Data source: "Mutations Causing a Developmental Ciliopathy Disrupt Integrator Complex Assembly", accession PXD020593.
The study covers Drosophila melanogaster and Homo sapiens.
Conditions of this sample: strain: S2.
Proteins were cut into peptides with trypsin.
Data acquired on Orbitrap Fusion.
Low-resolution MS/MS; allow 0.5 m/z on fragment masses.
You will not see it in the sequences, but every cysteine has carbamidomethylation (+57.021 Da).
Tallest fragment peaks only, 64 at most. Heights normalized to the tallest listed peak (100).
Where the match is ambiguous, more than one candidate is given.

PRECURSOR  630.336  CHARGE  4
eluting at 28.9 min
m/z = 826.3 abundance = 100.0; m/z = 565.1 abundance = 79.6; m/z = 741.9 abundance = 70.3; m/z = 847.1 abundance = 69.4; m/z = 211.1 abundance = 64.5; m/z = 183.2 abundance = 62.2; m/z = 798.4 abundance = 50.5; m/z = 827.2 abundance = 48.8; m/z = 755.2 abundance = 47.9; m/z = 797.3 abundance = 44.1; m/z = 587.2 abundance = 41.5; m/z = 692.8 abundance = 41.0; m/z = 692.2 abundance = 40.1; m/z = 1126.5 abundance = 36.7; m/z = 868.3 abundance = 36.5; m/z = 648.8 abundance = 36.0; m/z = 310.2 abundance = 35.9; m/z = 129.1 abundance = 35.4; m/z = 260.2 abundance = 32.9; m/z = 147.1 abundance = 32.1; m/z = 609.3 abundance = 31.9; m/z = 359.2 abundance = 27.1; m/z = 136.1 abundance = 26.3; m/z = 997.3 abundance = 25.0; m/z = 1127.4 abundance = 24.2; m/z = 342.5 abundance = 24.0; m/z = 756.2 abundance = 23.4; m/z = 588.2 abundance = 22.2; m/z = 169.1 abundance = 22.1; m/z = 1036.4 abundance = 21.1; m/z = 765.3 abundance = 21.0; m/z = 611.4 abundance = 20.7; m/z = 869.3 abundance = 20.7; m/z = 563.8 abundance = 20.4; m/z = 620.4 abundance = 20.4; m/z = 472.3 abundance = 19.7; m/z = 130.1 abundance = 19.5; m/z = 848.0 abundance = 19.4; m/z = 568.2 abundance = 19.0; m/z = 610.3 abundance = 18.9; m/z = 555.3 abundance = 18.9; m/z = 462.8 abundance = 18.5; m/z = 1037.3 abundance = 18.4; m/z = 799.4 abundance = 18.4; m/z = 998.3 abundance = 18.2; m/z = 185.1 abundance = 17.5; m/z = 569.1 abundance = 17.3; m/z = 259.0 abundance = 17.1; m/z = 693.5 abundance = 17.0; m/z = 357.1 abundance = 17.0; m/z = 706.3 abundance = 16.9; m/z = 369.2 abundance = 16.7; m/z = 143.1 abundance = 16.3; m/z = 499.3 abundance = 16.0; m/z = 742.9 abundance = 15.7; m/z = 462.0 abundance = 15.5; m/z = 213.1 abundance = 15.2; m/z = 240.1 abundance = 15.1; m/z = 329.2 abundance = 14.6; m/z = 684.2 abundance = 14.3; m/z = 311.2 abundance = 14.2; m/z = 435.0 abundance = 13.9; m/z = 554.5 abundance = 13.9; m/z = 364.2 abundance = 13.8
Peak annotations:
147.1  y1
260.2  y2
359.2  y3
472.3  y4
609.3  y5
797.3  y7
868.3  y8
997.3  y9
499.3  y9^2
1126.5  y10
563.8  y10^2
620.4  y11^2
648.8  y12^2
692.8  y13^2
741.9  y14^2
798.4  y15^2
847.1  y16^2
565.1  y16^3
329.2  b3
587.2  b5
684.2  b6
342.5  b6^2
755.2  b7
826.3  b8
1036.4  b10
568.2  b11^2
462.0  y13^3 or b9^2
756.2  b7 iso1
827.2  b8 iso1
869.3  y8 iso1
998.3  y9 iso1
1127.4  y10 iso1
Candidate: AKEEEPAAPLVSGIEEAGMHIVLK (almost certain, 99%)
Chemical formula: C111H184N28O36S
Share of listed intensity explained: 61%
Bond coverage: 19 of 23
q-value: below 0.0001
Source protein: Protein penguin (peng, O61345)
Position in protein: 627-650
Organism: Drosophila melanogaster
Measured neutral mass: 2517.315 Da
Stretches of unproven order: A1-E3, G18-M19